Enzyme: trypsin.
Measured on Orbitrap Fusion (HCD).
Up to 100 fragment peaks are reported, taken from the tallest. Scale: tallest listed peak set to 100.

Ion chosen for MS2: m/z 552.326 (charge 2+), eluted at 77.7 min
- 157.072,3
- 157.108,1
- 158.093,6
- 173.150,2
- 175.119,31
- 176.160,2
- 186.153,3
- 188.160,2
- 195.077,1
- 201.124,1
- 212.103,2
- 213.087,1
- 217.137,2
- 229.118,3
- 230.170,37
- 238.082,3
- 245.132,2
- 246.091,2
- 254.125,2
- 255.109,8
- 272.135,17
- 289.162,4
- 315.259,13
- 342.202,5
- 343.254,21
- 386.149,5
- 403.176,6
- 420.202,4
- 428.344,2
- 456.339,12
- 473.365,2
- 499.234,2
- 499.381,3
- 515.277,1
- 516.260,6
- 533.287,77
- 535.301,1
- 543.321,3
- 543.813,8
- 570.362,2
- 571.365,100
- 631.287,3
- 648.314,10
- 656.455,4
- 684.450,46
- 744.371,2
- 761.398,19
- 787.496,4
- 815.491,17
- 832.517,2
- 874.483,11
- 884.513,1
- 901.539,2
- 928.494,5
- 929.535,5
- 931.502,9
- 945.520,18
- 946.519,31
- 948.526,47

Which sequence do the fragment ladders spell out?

Taking the precursor at m/z 552.326 with its charge of 2+, we get a neutral mass of 1102.637 Da.

y series, C-terminal residue first, counted from water plus a proton (19.018):
y1 175.119: +156.101 = R
y2 289.162: +114.043 = N
y3 420.202: +131.040 = M
y4 533.287: +113.085 = L/I
y5 648.314: +115.027 = D
y6 761.398: +113.084 = L/I
Subtracting the last y ion from MH+: 342.25 = L/I with the terminal +229.16

Starting from a proton (1.007), the b series reads from the N-terminus:
b1 343.254: +342.247 = L/I with the terminal +229.16
b2 456.339: +113.085 = L/I
b3 571.365: +115.026 = D
b4 684.450: +113.085 = L/I
b5 815.491: +131.041 = M
b6 929.535: +114.044 = N
Remaining mass between the last b ion and MH+ - H2O: 156.10 = R

matched_peptide = (tmt)-LLDLMNR; calculated_mass = 1102.637 Da. The steps do not tell L from I, so the letters chosen there are not shown by the ladders.

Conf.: 99%
Explained peaks: 175.119 -> y1 +R | 289.162 -> y2 +N | 420.202 -> y3 +M | 533.287 -> y4 +L | 648.314 -> y5 +D | 761.398 -> y6 +L | 343.254 -> b1 +(tmt)-L | 456.339 -> b2 +L | 571.365 -> b3 +D | 684.450 -> b4 +L | 815.491 -> b5 +M | 929.535 -> b6 +N | 157.108 -> y1-H2O | 158.093 -> y1-NH3 | 272.135 -> y2-NH3 | 403.176 -> y3-NH3 | 515.277 -> y4-H2O | 516.260 -> y4-NH3 | 631.287 -> y5-NH3 | 744.371 -> y6-NH3 | 315.259 -> a1 | 428.344 -> a2 | 656.455 -> a4 | 787.496 -> a5 | 901.539 -> a6 | 543.321 -> p-H2O(2+) | 543.813 -> p-NH3(2+) | 201.124 -> internal LD-CO | 217.137 -> internal LM-CO | 229.118 -> internal LD | 245.132 -> internal LM | 246.091 -> internal MN | 342.202 -> internal LDL | 230.170 -> tag ion